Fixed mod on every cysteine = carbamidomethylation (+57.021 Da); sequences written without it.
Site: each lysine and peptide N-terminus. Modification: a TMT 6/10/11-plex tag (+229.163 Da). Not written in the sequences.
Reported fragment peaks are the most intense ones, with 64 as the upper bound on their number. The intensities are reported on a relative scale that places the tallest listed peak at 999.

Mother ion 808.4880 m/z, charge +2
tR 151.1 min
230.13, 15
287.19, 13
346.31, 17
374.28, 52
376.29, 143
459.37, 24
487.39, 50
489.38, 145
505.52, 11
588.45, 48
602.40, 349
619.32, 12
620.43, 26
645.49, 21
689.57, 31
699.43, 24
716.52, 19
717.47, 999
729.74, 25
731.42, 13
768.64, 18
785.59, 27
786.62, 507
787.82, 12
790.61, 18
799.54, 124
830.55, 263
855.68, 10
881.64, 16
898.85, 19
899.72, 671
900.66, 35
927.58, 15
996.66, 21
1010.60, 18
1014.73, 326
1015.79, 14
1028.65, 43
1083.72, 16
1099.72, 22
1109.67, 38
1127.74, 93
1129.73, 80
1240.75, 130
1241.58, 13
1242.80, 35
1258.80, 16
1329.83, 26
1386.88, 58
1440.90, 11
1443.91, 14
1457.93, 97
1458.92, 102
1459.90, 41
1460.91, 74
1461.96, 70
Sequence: GSIDDLPTVLK
Confidence in the match: confident, 99%
Elemental formula: C67[13C]8H128N14[15N]2O22
Calculated mass: 1614.9598 Da
Precursor error: +1.0 ppm
Explained intensity: 85%
Species: Homo sapiens
Order not shown by the fragments: none
Fragment annotation:
b(5)	717.47
y(6)	899.72
y(5)	786.62
b(4)	602.40
y(7)	1014.73
b(6)	830.55
y(2)	489.38
y(1)	376.29
b(10)	1240.75
p-H2O²⁺	799.54
b(9)	1127.74
y(8)	1129.73
b(2)	374.28
b(3)	487.39
y(3)	588.45
b(8)	1028.65
b(9)-H2O	1109.67
y(6) 13C	900.66
y(9)	1242.80
y(4)	689.57
y(10)	1329.83
b(5)-H2O	699.43
a(3)	459.37
a(9)	1099.72
y(7)-H2O	996.66
b(8)-H2O	1010.60
a(2)	346.31
y(6)-H2O	881.64
b(7)	927.58
y(7) 13C	1015.79
b(10) 13C	1241.58
y(5) 13C	787.82

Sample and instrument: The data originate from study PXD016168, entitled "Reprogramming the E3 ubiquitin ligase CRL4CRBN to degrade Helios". The sample is from Homo sapiens. Experimental condition: run type: fraction series; strain: Jurkat; material: cells; health: T-cell acute lymphoblastic leukemia cell line; time: 4 hours; tmt channels: vehicle (DMSO) x3, ALV1 1 µM, ALV2 1 µM; fraction: 13. Protein cleavage by trypsin. Measured on Orbitrap Fusion Lumos (CID). The fragment scans are low resolution (about ±0.5 m/z).